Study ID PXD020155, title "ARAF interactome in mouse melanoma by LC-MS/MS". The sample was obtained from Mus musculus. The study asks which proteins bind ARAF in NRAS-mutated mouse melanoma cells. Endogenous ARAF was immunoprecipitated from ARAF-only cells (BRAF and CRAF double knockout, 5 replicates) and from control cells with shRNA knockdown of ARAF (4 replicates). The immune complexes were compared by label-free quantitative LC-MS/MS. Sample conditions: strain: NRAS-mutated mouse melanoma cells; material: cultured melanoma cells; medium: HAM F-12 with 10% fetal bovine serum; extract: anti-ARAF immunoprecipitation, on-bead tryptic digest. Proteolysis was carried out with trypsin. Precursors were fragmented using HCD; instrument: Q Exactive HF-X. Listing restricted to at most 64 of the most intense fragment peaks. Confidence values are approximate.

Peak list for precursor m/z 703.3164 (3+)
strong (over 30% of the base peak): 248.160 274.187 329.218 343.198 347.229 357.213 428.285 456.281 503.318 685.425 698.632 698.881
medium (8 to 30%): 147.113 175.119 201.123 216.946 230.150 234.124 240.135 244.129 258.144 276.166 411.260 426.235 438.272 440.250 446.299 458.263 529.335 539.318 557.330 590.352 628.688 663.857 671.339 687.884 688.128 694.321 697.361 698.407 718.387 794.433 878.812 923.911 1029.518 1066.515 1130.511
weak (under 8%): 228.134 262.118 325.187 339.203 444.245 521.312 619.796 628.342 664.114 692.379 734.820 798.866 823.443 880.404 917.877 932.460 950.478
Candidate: NFSYKDDDRYEQASDVR
Reliability: 90%
Mods: none; Chemical formula: C89H130N26O34; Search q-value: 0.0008; Species: Mus musculus
Annotation: 274.187: y2, 923.911: y15(2+), 175.119: y1, 234.124: a2, 619.796: y10(2+), 798.866: y13(2+), 880.404: y14(2+), 917.877: b15(2+), 262.118: b2, 734.820: y12(2+)